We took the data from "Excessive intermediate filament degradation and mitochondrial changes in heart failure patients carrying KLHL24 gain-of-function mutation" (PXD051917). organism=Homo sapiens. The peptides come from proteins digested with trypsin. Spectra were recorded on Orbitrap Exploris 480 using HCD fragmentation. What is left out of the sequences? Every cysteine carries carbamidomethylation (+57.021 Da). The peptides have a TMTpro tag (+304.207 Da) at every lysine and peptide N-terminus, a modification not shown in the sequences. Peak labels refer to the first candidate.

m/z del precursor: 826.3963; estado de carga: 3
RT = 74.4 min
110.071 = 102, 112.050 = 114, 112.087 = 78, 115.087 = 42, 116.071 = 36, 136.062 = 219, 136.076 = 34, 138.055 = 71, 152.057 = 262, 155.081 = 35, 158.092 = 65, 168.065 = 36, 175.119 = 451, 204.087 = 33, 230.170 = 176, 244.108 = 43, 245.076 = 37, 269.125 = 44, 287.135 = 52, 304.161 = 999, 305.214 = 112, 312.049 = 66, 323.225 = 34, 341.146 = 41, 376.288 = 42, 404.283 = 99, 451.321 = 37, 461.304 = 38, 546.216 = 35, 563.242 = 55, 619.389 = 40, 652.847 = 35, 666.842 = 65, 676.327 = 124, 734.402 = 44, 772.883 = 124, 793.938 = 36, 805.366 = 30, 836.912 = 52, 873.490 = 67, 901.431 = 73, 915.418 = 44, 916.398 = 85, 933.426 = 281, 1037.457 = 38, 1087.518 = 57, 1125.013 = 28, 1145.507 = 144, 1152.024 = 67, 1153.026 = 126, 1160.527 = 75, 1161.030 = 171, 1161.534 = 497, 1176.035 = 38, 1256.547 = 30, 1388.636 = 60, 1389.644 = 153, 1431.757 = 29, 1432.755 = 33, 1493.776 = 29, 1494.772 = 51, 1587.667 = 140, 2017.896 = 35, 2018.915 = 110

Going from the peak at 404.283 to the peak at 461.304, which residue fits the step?
Peak-to-peak difference 57.021; matches glycine (G), residue mass 57.021.

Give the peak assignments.
y1 +R at 175.119, y2 +E at 304.161, y5 +GSD at 563.242, y6 +L at 676.327, y7 +E at 805.366, y8 +Q at 933.426, y10 +PD at 1145.507, y14 at 1587.667, y18++ at 1037.457, b1 +V at 404.283, b2 +G at 461.304, b9++ at 666.842, b11++ +PD at 772.883, b12++ +Q at 836.912, b13++ +E at 901.431, b17++ at 1087.518, y1-NH3 at 158.092, y2-NH3 at 287.135, y5-NH3 at 546.216, y8-H2O at 915.418, y8-NH3 at 916.398, y11-NH3 at 1256.547, b5-NH3 at 873.490, a1 at 376.288, a3 at 619.389, PG internal at 155.081, GW internal at 244.108, DE internal at 245.076, QPD internal at 341.146, immonium R-NH3 at 112.087, whole tag at 305.214

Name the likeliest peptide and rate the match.
VGWSRPGCQPDQELGSDER
Certainty: 99%

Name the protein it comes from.
Ryanodine receptor 2 (RYR2, Q92736), residues 1115 to 1133.

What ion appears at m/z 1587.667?
The signal at m/z 1587.667 is annotated y14: the last 14 residues (PGCQPDQELGSDER), charge 1+.

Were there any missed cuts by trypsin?
The peptide contains none.